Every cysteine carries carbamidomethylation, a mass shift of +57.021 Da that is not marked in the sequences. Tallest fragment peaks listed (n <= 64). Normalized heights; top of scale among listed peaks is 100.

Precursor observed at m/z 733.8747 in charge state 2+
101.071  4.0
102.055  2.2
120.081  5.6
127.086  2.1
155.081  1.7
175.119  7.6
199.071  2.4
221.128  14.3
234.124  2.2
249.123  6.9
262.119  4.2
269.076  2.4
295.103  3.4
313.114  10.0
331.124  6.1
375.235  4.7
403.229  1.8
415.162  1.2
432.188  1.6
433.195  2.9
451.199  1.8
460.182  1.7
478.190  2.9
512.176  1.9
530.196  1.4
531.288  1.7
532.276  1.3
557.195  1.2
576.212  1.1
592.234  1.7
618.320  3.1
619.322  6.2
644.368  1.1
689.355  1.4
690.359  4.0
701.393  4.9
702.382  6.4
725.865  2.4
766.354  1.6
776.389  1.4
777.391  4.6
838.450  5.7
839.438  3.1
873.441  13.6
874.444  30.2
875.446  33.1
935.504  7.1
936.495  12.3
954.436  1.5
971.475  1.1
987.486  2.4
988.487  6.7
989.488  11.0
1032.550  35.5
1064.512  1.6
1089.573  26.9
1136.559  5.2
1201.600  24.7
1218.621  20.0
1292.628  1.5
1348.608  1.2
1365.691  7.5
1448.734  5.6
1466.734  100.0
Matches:
  TFQ[Deamidated]GPPHGIQVER [0.99]
Calculated monoisotopic mass: 1465.7314 Da | Matched intensity: 57% | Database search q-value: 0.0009 | Observed mass: 1465.735 Da | Residues the ladder does not order: V11-E12
Ion assignments:
175.12	y1
403.23	y3
531.29	y4
644.37	y5
701.39	y6
838.45	y7
935.50	y8
1032.55	y9
1089.57	y10
1218.62	y11
1365.69	y12
249.12	b2
766.35	b7
1064.51	b10
1292.63	b12
1201.60	y11-NH3
221.13	a2
1466.73	p
101.07	immonium Q
102.06	immonium E
120.08	immonium F

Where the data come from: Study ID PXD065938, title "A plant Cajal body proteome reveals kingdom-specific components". The biological material was derived from Nicotiana benthamiana. Sample details: material: leaf nuclear fractions and isolated Cajal bodies; extract: fluorescence-activated sorted nuclei and particles, crosslink reversed; method: label-free, Orbitrap Exploris 480, top20 HCD; pooled peak list. Proteins were cut into peptides with trypsin. Fragments with a clear isotope pattern were recalculated as singly charged ions.